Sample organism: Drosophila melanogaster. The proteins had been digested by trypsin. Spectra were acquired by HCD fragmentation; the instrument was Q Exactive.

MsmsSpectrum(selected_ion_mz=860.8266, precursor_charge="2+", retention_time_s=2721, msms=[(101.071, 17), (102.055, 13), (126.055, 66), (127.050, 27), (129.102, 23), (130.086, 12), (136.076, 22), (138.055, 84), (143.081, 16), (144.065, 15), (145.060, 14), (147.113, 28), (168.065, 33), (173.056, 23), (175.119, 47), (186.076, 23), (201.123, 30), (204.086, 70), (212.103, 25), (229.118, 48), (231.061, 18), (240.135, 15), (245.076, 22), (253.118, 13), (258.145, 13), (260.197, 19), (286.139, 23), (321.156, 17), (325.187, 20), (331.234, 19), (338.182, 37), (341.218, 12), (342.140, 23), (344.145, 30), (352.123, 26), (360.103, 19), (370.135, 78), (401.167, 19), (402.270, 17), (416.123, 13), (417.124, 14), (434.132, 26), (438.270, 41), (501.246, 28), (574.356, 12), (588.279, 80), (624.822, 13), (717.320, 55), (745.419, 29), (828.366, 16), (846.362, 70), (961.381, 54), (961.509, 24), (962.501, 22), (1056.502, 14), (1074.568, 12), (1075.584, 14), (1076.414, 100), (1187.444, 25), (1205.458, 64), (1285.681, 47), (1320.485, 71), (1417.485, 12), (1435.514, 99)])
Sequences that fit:
1. GDIDDEDDEESYYR - 99%
Modifications: none
Chemical formula: C70H97N17O34
Matched intensity: 51%
Backbone bonds with an ion: 12 of 13
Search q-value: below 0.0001
Assignments: 175.119 -> y1, 338.182 -> y2, 501.246 -> y3, 588.279 -> y4, 717.320 -> y5, 846.362 -> y6, 961.381 -> y7, 1076.414 -> y8, 1205.458 -> y9, 1320.485 -> y10, 1435.514 -> y11, 173.056 -> b2, 286.139 -> b3, 401.167 -> b4, 321.156 -> y2-NH3, 1187.444 -> y9-H2O, 145.060 -> a2, 258.145 -> a3, 201.123 -> int. DI-CO, 229.118 -> int. DI, 231.061 -> int. DD, 245.076 -> int. DE, 344.145 -> int. DID, 360.103 -> int. DDE, 102.055 -> E immonium, 136.076 -> Y immonium